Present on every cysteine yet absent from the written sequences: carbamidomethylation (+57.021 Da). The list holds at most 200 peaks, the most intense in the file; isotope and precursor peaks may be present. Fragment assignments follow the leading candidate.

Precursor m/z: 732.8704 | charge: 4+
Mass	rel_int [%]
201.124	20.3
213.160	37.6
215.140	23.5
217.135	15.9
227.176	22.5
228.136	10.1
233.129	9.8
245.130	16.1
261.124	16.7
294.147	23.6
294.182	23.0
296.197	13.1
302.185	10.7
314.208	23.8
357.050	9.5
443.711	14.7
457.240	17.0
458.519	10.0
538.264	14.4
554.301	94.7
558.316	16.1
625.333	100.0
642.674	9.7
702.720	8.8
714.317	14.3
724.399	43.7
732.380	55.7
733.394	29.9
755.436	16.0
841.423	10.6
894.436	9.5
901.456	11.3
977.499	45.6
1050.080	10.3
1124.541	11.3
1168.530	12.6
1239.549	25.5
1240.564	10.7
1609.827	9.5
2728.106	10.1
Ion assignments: y2+ (294.18), y3+ (457.24), y4+ (554.30), y5+ (625.33), y6+ (724.40), b2+ (213.16), b3+ (314.21), b3-H2O+ (296.20), internal LS (201.12), internal LT (215.14), internal PY-CO (233.13), internal PY (261.12)
Interpretation: VLTLSEDSPYETLHSFISNAVAPYFK - probable, 90%
PTMs: none | Molecular formula: C136H202N30O42 | Calculated mass: 2927.4593 Da | Matched intensity: 48% | Backbone bonds with an ion: 7 of 25 | From protein: Cytoplasmic dynein 1 heavy chain 1 (dync1h1, Q2LEK1) | Measured neutral mass: 2927.452 Da

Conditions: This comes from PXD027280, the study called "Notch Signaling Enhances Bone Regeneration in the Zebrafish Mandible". The sample material stems from Danio rerio. Conditions of this sample: material: regenerating mandible tissue. The protease used was trypsin. The instrument was Q Exactive HF. Peaks come from MaxQuant's processed lists, in which most multiply charged fragments are given as 1+.